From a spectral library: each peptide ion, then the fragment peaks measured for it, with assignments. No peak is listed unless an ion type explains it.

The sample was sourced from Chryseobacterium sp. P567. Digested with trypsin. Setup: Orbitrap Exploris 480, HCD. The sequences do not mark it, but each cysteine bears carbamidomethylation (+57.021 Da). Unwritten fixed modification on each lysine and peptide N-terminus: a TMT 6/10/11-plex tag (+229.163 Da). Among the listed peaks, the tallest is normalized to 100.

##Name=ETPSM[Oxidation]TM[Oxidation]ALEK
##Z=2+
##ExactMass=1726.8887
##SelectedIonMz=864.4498
m/z,Relative,Ion
230.170,19,cleaved tag
331.218,5,a(1)
359.213,14,b(1)
376.275,17,y(1)
432.265,7,a(2)
460.260,19,b(2)
505.318,7,y(2)
616.347,3,a(4)
618.401,6,y(3)
644.344,2,b(4)
689.442,4,y(4)
772.477,5,y(5)-CH4SO
828.427,2,b(6)-CH4SO
832.451,100,precursor-CH4SO^2
836.467,3,y(5)
873.521,3,y(6)-CH4SO
1159.584,2,b(9)-CH4SO
1204.643,7,y(9)-CH4SO
1288.630,2,b(10)-CH4SO
1305.697,3,y(10)-CH4SO
Confidence: secure, 99%

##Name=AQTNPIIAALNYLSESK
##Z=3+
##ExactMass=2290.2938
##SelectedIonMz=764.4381
m/z,Relative,Ion
136.075,32,Imm-Y
230.170,73,cleaved tag
376.275,78,y(1)
463.308,46,y(2)
592.350,26,y(3)
644.356,100,b(4)
679.380,74,y(4)
792.464,39,y(5)
854.491,55,b(6)
955.524,17,y(6)
967.577,16,b(7)
1038.613,15,b(8)
1069.571,25,y(7)
1109.648,11,b(9)
1110.653,11,b(9) M+1
Confidence: secure, 99%

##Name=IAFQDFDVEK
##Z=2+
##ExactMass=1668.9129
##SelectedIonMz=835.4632
m/z,Relative,Ion
120.081,7,Imm-F
230.170,100,cleaved tag
315.259,30,a(1)
343.254,46,b(1)
376.276,38,y(1)
386.296,5,a(2)
414.291,36,b(2)
505.318,19,y(2)
506.188,2,int. QDFD
533.364,5,a(3)
561.360,19,b(3)
604.387,39,y(3)
661.425,5,a(4)
689.418,12,b(4)
719.413,13,y(4)
804.444,33,b(5)
826.458,7,precursor-H2O^2
866.481,29,y(5)
923.518,3,a(6)
951.514,6,b(6)
981.508,17,y(6)
1066.539,37,b(7)
1091.554,2,y(7)-H2O
1092.542,5,y(7)-NH3
1109.567,11,y(7)
1137.612,2,a(8)
1165.608,10,b(8)
1256.635,17,y(8)
1266.648,2,a(9)
1294.652,11,b(9)
1327.672,30,y(9)
Confidence: secure, 99%